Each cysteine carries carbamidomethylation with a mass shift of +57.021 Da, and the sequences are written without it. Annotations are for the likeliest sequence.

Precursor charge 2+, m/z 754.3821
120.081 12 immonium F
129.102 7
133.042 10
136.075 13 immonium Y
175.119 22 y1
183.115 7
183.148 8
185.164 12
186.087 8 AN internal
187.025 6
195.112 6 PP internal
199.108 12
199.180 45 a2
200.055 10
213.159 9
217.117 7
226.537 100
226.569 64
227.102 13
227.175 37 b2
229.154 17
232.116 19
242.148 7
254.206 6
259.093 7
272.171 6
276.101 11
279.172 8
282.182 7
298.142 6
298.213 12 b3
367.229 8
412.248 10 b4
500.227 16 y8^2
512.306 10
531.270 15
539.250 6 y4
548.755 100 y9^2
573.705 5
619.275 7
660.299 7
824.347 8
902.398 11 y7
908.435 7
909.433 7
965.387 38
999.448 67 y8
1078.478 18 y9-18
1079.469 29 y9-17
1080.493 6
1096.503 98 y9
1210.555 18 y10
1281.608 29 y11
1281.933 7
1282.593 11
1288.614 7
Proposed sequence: ILANPPFSENYSR
Conf.: firm, 99%
Calculated mass: 1506.7467 Da
Error: +2.0 ppm
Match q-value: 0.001
Source protein: site-specific DNA-methyltransferase (adenine-specific) (CBS1_10245, A0ABX5QU38)
Location: 289-301
Organism: Fervidobacterium changbaicum

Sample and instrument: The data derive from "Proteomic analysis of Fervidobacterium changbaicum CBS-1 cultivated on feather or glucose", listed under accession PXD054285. The biological source of the sample is Fervidobacterium changbaicum. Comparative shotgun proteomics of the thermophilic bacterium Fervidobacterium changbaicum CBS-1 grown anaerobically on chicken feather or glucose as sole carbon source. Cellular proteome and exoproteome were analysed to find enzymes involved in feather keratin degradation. Conditions of this sample: strain: CBS-1; genome: CP026721. Digested with trypsin. Source instrument: Orbitrap Exploris 480.